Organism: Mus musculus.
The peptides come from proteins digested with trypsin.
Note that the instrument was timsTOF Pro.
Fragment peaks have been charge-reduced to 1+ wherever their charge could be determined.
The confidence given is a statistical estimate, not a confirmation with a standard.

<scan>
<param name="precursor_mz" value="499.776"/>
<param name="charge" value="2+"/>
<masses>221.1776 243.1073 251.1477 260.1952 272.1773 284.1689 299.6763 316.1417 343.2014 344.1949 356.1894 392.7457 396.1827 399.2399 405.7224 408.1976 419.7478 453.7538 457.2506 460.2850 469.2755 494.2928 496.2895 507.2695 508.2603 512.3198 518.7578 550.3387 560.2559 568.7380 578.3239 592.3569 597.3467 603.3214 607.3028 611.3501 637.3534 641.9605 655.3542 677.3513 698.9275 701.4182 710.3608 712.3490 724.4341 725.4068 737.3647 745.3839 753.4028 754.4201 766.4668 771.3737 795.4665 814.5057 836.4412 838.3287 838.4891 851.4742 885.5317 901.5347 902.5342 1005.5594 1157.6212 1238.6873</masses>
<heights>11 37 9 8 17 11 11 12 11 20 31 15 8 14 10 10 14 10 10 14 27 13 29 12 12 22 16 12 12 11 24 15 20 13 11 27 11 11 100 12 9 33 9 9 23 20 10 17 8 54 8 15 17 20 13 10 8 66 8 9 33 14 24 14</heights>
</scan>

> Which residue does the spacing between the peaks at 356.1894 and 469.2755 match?
The spacing comes out at 113.0861. That corresponds to leucine or isoleucine (L/I), residue mass 113.0841.

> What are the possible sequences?
FPVWIISH
Estimated confidence: 0.99

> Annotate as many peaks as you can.
m/z 243.1073: y2
m/z 344.1949: b3
m/z 356.1894: y3
m/z 399.2399: VWI internal
m/z 469.2755: y4
m/z 496.2895: PVWI internal
m/z 512.3198: VWII internal
m/z 655.3542: y5
m/z 754.4201: y6
m/z 851.4742: y7

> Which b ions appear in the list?
b3.

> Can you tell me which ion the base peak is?
m/z 655.3542 = y5; the last 5 residues (WIISH), charge 1+.